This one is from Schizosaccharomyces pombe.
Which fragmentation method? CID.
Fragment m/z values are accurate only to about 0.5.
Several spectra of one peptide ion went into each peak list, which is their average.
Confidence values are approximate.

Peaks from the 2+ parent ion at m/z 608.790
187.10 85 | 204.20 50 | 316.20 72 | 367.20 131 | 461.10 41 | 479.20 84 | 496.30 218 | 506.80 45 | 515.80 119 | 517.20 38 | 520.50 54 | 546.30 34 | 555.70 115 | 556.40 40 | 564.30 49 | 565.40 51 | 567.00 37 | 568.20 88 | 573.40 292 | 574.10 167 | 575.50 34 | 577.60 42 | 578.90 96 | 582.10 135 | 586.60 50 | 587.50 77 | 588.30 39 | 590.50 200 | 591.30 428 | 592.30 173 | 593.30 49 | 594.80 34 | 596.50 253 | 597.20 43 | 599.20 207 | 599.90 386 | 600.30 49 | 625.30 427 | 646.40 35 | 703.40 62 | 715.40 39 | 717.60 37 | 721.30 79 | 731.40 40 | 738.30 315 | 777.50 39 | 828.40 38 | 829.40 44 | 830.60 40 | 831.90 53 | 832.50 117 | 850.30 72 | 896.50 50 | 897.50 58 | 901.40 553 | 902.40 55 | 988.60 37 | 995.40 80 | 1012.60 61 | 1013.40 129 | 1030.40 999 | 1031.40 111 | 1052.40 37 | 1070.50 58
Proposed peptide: SVEYLEEYGK
Match confidence: 99%
Elemental formula: C55H81N11O20; Calculated mass: 1215.5659 Da; Bond coverage: 9 of 9
Identified fragments:
204.20,y2
367.20,y3
496.30,y4
625.30,y5
738.30,y6
901.40,y7
1030.40,y8
515.80,y8++
565.40,y9++
187.10,b2
316.20,b3
479.20,b4
592.30,b5
850.30,b7
1013.40,b8
1070.50,b9
461.10,b4-H2O
703.40,b6-H2O
832.50,b7-H2O
995.40,b8-H2O
1052.40,b9-H2O
564.30,a5
599.90,parent-H2O++
593.30,b5 isotope
902.40,y7 isotope
1031.40,y8 isotope